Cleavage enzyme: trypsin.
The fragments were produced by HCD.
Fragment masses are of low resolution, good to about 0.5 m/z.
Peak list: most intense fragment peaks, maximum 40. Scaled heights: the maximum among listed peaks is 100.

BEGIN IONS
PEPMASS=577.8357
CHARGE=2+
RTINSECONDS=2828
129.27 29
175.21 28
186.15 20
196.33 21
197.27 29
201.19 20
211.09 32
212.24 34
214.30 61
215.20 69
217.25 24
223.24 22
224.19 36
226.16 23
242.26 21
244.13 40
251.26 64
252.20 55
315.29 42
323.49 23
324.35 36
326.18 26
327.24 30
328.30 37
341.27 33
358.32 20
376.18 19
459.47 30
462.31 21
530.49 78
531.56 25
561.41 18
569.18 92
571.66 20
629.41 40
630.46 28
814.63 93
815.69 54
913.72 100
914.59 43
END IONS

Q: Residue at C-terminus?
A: It is arginine (R).

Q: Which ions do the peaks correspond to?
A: 175.21: y1 +R; 459.47: y4 +ANV; 530.49: y5 +A; 629.41: y6 +V; 315.29: y6++; 814.63: y8 +GQ; 913.72: y9 +V; 242.26: b2 +QL; 341.27: b3 +V; 323.49: b3-H2O; 324.35: b3-NH3; 214.30: a2; 569.18: parent-H2O++; 531.56: y5 M+1; 815.69: y8 M+1; 914.59: y9 M+1

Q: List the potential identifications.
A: QLVGQVAANVR
Probability correct: 99%

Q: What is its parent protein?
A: Large ribosomal subunit protein uL6 (rplF, Q9RSL3), residues 139 to 149.

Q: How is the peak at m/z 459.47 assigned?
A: The signal at m/z 459.47 is annotated y4: the last 4 residues (ANVR), charge 1+.